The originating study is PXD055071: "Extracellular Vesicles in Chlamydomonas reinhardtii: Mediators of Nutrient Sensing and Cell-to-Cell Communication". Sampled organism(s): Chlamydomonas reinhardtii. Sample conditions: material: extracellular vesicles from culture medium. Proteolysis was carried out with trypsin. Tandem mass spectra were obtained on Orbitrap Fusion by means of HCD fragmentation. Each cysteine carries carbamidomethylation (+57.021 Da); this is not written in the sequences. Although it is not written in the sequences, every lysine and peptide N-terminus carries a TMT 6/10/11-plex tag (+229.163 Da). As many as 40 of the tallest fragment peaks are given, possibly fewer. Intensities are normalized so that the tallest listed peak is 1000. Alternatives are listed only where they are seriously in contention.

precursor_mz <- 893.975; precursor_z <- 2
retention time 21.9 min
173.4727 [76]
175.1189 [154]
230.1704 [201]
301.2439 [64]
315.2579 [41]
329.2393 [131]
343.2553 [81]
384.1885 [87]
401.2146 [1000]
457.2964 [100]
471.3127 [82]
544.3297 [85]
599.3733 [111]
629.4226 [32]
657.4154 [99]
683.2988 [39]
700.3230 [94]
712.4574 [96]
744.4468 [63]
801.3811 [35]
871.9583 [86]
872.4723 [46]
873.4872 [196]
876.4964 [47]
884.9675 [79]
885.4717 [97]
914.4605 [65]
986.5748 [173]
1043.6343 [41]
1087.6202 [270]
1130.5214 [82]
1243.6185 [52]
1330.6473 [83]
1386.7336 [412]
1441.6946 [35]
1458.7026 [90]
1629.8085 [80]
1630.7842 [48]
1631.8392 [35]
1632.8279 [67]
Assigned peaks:
- 175.1189: y(1)
- 401.2146: y(3)
- 700.3230: y(6)
- 801.3811: y(7)
- 914.4605: y(8)
- 1130.5214: y(10)
- 1243.6185: y(11)
- 1330.6473: y(12)
- 1458.7026: y(13)
- 329.2393: b(1)
- 457.2964: b(2)
- 544.3297: b(3)
- 657.4154: b(4)
- 744.4468: b(5)
- 873.4872: b(6)
- 986.5748: b(7)
- 1087.6202: b(8)
- 1386.7336: b(11)
- 384.1885: y(3)-NH3
- 683.2988: y(6)-NH3
- 1441.6946: y(13)-NH3
- 301.2439: a(1)
- 629.4226: a(4)
- 884.9675: parent-H2O 2+
- 230.1704: whole tag
- 885.4717: parent-H2O 2+ M+1
Sequences that fit:
1. VQSLSELTPSDPER | firm, 99%
Theoretical neutral mass: 1785.9311 Da
Precursor neutral mass: 1785.935 Da
Stretches of unproven order: P9-D11, P12-E13